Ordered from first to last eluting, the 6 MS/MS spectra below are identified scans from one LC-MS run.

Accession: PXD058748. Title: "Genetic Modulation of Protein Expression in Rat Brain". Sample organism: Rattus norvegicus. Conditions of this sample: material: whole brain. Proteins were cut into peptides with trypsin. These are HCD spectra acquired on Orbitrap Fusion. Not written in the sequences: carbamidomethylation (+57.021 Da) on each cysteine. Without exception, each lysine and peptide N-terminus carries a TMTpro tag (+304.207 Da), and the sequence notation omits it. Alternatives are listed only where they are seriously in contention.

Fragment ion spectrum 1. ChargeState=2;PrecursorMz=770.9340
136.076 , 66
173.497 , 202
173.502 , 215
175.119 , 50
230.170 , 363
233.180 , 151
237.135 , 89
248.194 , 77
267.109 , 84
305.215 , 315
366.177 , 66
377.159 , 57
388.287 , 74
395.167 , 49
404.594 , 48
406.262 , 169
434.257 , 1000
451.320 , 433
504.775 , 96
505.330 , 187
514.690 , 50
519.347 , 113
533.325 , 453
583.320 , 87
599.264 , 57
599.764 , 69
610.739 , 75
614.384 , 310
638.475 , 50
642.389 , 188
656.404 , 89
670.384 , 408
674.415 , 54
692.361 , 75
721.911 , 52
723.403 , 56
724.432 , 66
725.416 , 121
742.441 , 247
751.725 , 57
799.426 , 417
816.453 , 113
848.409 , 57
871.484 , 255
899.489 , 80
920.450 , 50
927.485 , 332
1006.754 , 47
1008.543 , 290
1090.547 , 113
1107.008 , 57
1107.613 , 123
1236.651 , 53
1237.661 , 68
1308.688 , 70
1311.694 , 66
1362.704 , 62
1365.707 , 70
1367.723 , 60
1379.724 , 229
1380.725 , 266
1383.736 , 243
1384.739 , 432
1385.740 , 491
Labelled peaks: imm(Y) = 136.08, int(VH) = 237.14, int(HE) = 267.11, tag ion = 305.22, int(VHE) = 366.18, int(HEQ-H2O) = 377.16, int(HEQ) = 395.17, a1 = 406.26, b1 = 434.26, y1 = 451.32, y5++ = 504.78, a2 = 505.33, b2 = 533.33, y2 = 614.38, a3 = 642.39, b3 = 670.38, y3-H2O = 724.43, y3-NH3 = 725.42, y3 = 742.44, b4 = 799.43, y4 = 871.48, a5 = 899.49, b5 = 927.49, y5 = 1008.54, b6 = 1090.55, y6 = 1107.61
Interpretation: EVHEQYK, almost certain, 99%
Mods: only the fixed ones; Protein: Ro60, Y RNA binding protein (Ro60, A0ABK0LK12); Position in protein: 229-235

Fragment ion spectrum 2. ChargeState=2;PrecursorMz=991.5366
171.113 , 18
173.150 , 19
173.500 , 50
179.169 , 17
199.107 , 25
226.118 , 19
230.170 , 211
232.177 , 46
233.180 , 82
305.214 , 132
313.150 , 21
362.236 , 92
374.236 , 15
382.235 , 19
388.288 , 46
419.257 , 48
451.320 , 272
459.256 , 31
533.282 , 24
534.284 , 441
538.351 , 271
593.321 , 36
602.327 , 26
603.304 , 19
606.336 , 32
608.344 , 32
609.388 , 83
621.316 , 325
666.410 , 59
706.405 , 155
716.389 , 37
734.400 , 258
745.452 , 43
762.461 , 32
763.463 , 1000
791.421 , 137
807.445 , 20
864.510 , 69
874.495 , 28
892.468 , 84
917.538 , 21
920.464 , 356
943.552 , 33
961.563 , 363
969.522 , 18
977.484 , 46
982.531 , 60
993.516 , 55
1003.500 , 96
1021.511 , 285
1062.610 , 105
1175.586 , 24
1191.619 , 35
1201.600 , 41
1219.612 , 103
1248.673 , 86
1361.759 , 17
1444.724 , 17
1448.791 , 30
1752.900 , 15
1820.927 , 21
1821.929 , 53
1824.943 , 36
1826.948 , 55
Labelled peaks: int(IG) = 171.11, int(TP) = 199.11, int(PGA) = 226.12, tag ion = 305.21, int(PGAS) = 313.15, b1 = 362.24, b2 = 419.26, y1 = 451.32, b3 = 534.28, y2 = 538.35, a4 = 593.32, b4-H2O = 603.30, y3 = 609.39, b4 = 621.32, y4 = 666.41, a5 = 706.41, b5-H2O = 716.39, b5 = 734.40, y5-H2O = 745.45, y5 = 763.46, b6 = 791.42, y6 = 864.51, a7 = 892.47, b7 = 920.46, y7-H2O = 943.55, y7 = 961.56, precursor-H2O++ = 982.53, a8 = 993.52, b8-H2O = 1003.50, b8 = 1021.51, y8 = 1062.61, a10 = 1191.62, b10-H2O = 1201.60, b10 = 1219.61, y10 = 1248.67, y11 = 1361.76, b13 = 1444.72, y12 = 1448.79
Interpretation: GGDSIGETPTPGASK, almost certain, 99%
Mods: only the fixed ones

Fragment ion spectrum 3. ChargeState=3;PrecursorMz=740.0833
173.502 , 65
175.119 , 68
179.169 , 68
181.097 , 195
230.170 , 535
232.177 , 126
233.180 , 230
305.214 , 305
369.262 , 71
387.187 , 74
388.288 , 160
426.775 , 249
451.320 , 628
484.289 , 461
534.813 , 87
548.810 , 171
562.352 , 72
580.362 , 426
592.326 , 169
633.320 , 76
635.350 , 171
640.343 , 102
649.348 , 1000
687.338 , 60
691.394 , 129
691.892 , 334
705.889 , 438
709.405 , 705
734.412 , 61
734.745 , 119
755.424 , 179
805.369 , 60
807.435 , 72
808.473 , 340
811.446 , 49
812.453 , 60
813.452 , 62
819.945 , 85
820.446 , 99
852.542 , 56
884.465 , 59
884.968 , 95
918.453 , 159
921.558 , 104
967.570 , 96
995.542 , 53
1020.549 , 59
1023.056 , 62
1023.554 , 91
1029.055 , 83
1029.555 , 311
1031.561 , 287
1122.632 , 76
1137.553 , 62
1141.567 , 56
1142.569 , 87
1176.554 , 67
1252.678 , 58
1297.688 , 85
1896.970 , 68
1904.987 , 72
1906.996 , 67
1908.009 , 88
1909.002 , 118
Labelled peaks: tag ion = 305.21, b1++ = 369.26, b2++ = 426.78, y1 = 451.32, b3++ = 484.29, b4++ = 548.81, y2-H2O = 562.35, y2 = 580.36, b5++ = 592.33, b6-H2O++ = 640.34, b6++ = 649.35, y3-H2O = 691.39, b7++ = 705.89, y3 = 709.41, precursor-NH3+++ = 734.41, precursor-NH3+++ 13C = 734.75, b8++ = 755.42, y4 = 808.47, b9++ = 819.95, b9++ 13C = 820.45, b2 = 852.54, b10++ = 884.47, b10++ 13C = 884.97, y5 = 921.56, b3 = 967.57, y7 = 1122.63, b6 = 1297.69
Interpretation: KDDESNLVEEK, almost certain, 99%
Mods: only the fixed ones; Protein: Kinesin light chain 1 (Klc1, P37285); Position in protein: 58-68

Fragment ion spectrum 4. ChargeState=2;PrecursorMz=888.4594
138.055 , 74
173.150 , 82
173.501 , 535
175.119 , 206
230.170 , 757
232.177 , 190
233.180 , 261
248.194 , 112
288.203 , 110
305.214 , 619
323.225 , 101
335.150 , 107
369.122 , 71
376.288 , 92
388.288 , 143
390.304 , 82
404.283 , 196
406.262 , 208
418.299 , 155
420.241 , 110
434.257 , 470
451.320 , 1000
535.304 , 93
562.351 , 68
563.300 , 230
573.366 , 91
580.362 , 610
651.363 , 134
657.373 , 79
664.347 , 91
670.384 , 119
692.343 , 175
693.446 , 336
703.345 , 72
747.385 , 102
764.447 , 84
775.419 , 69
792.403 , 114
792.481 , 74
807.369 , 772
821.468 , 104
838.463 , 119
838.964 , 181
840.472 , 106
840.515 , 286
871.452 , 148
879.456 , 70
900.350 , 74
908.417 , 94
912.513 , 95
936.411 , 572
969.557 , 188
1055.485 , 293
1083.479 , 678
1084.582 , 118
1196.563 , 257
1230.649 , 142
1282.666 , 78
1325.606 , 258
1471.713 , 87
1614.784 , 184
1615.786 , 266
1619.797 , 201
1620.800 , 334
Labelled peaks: tag ion = 305.21, a1 = 406.26, b1 = 434.26, y1 = 451.32, a2 = 535.30, y2-H2O = 562.35, b2 = 563.30, y2 = 580.36, a3 = 664.35, b3 = 692.34, y3 = 693.45, b4 = 807.37, y4 = 840.52, precursor-H2O++ = 879.46, a5 = 908.42, b5 = 936.41, y5 = 969.56, a6 = 1055.49, b6 = 1083.48, y6 = 1084.58, b7 = 1196.56, b8 = 1325.61
Interpretation: EEEDEFIEK, almost certain, 99%
Mods: only the fixed ones; Protein: Fasciculation and elongation protein zeta-1 (Fez1, P97577); Position in protein: 142-150

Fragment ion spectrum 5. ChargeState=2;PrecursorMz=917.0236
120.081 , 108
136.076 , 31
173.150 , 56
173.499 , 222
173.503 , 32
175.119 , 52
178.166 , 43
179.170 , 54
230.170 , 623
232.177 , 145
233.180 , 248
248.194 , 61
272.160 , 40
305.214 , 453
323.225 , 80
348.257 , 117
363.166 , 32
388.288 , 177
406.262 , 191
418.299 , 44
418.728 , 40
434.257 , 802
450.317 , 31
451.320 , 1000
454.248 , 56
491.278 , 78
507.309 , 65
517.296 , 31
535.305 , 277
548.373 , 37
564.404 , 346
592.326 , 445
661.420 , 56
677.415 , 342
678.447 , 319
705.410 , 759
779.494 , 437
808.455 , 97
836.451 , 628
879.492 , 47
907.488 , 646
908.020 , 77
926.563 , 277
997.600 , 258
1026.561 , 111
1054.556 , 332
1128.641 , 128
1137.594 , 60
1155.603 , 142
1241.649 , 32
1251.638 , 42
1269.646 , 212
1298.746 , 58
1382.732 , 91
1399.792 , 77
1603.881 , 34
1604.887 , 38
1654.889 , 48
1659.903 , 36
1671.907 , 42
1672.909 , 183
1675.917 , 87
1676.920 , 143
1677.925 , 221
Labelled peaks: imm(F) = 120.08, int(TGL) = 272.16, tag ion = 305.21, int(FTN) = 363.17, a1 = 406.26, b1 = 434.26, y1 = 451.32, a2 = 507.31, b2-H2O = 517.30, b2 = 535.31, y2 = 564.40, b3 = 592.33, y3-NH3 = 661.42, a4 = 677.42, y3 = 678.45, b4 = 705.41, y4 = 779.49, a5 = 808.46, b5 = 836.45, a6 = 879.49, b6 = 907.49, precursor-H2O++ = 908.02, y5 = 926.56, y6 = 997.60, a7 = 1026.56, b7 = 1054.56, y7 = 1128.64, b8-H2O = 1137.59, b8 = 1155.60, a9 = 1241.65, b9-H2O = 1251.64, b9 = 1269.65, y9 = 1298.75, b10 = 1382.73, y10 = 1399.79
Interpretation: ETGLMAFTNLK, almost certain, 99%
Mods: only the fixed ones

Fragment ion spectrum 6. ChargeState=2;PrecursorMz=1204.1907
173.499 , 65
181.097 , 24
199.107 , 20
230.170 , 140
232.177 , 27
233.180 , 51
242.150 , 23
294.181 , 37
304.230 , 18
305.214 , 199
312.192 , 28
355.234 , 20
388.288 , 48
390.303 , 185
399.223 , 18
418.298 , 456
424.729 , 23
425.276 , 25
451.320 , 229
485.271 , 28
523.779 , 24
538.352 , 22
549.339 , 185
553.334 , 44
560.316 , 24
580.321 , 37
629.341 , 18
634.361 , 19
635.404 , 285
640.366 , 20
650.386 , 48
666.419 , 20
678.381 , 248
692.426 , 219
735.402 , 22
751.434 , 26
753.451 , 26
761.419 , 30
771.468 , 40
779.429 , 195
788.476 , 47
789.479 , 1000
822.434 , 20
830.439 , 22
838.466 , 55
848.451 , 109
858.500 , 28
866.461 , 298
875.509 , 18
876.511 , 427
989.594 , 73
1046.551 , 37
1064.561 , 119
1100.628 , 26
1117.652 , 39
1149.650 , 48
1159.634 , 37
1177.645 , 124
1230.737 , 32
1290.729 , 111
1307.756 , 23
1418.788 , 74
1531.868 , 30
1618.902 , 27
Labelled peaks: int(PT-H2O) = 181.10, int(PT) = 199.11, int(LQ) = 242.15, int(PTL-H2O) = 294.18, tag ion = 305.21, int(PTL) = 312.19, int(LLQ) = 355.23, a1 = 390.30, int(SPTL) = 399.22, b1 = 418.30, int(PTLL) = 425.28, y1 = 451.32, y2 = 538.35, b2 = 549.34, int(PTLLQ) = 553.33, y3 = 635.40, a3 = 650.39, int(PTLLQI) = 666.42, b3 = 678.38, y4 = 692.43, a4 = 751.43, b4-H2O = 761.42, y12++ = 771.47, b4 = 779.43, y5 = 789.48, a5 = 838.47, b5-H2O = 848.45, y6-H2O = 858.50, b5 = 866.46, y6 = 876.51, y7 = 989.59, b7-H2O = 1046.55, b7 = 1064.56, y8-NH3 = 1100.63, y8 = 1117.65, a8 = 1149.65, b8-H2O = 1159.63, b8 = 1177.65, y9 = 1230.74, b9 = 1290.73, b10 = 1418.79, b11 = 1531.87, b12 = 1618.90
Interpretation: IMETSPTLLQISPGPSK, almost certain, 99%
Mods: only the fixed ones; Protein: Rab11 family-interacting protein 5 (Rab11fip5, A0A0G2K1W1); Position in protein: 1301-1317